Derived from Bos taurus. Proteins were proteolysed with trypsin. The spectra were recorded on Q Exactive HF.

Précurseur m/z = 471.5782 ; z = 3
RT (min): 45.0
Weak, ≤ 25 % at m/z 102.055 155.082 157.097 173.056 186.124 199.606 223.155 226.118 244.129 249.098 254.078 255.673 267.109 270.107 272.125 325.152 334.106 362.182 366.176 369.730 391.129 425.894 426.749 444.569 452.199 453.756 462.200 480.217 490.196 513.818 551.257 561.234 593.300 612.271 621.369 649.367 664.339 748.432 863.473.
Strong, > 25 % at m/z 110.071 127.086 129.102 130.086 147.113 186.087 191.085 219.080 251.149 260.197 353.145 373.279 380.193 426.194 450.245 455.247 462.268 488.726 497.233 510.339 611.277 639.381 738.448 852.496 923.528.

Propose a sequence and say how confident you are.
1. M[Oxidation]ADGVANVEHILK 99%

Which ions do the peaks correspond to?
ion	m/z
y1+	147.113
y2+	260.197
y3+	373.279
y4+	510.339
y4++	255.673
y5+	639.381
y6+	738.448
y6++	369.730
y7+	852.496
y7++	426.749
y8+	923.528
y8++	462.268
b2+	219.080
b3+	334.106
b4+	391.129
b5+	490.196
b6+	561.234
y1-H2O+	129.102
y1-NH3+	130.086
y5-H2O+	621.369
y8-NH3++	453.756
b2-CH4SO+	155.082
b3-CH4SO+	270.107
b5-CH4SO+	426.194
b6-CH4SO+	497.233
b7-CH4SO+	611.277
a2+	191.085
a5+	462.200
prec-CH4SO+++	450.245
internal-GV	157.097
internal-DG	173.056
internal-AN	186.087
internal-HI-CO	223.155
internal-EH-H2O	249.098
internal-HI	251.149
internal-EH	267.109
internal-DGV	272.125
internal-EHI-H2O	362.182
internal-VEH	366.176
internal-EHI	380.193
internal-NVEH	480.217
immonium E	102.055
immonium H	110.071

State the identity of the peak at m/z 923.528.
Peak m/z 923.528 -> y8+: the last 8 residues (ANVEHILK), charge 1+.

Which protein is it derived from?
5'-nucleotidase (LOC534181, A0A3Q1MUV7), residues 310 to 322 (not unique: other genes encoding it, 1).

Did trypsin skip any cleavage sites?
Missed cleavages: none.

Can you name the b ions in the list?
b2, b3, b4, b5 and b6.